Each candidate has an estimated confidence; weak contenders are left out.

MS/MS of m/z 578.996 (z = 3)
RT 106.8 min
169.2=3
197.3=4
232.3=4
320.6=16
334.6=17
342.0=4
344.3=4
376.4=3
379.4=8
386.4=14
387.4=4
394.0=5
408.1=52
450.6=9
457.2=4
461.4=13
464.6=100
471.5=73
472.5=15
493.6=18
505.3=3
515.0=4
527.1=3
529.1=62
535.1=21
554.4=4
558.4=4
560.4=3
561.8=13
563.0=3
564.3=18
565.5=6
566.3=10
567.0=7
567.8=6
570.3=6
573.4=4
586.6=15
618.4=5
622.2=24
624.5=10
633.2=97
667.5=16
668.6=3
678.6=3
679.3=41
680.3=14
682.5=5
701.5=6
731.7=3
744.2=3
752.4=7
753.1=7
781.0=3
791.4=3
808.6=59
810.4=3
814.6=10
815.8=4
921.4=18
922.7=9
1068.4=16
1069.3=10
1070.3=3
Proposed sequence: IK[TMT6plex]PVFIEDANFGR (confidence 0.99)
Modified residues: a TMT 6/10/11-plex tag on K2 | Theoretical neutral mass: 1733.9667 Da | Share of listed intensity explained: 77% | Bond coverage: 10 of 12
Peak assignments: 464.6 (b6^2); 633.2 (y11^2); 471.5 (b2); 529.1 (b7^2); 808.6 (y7); 408.1 (b5^2); 679.3 (y6); 622.2 (b9^2); 535.1 (y9^2); 564.3 (y5); 921.4 (y8); 334.6 (b4^2); 1068.4 (y9); 667.5 (b4); 472.5 (b2 isotope); 586.6 (b8^2); 680.3 (y6 isotope); 461.4 (y8^2); 1069.3 (y9 isotope); 814.6 (b5); 379.4 (y3); 752.4 (b11^2); 565.5 (y5 isotope); 232.3 (y2); 815.8 (b5 isotope); 668.6 (b4 isotope); 781.0 (b12^2)

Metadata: organism=Mus musculus. The sample: strain: C2C12; material: myoblast cells; treatment: APEX-galectin-1 proximity labeling; extract: streptavidin enrichment of biotinylated proteins. Protease used: trypsin. Spectra from Orbitrap Fusion, fragmentation method CID. Expect fragment mass errors of up to 0.5 m/z.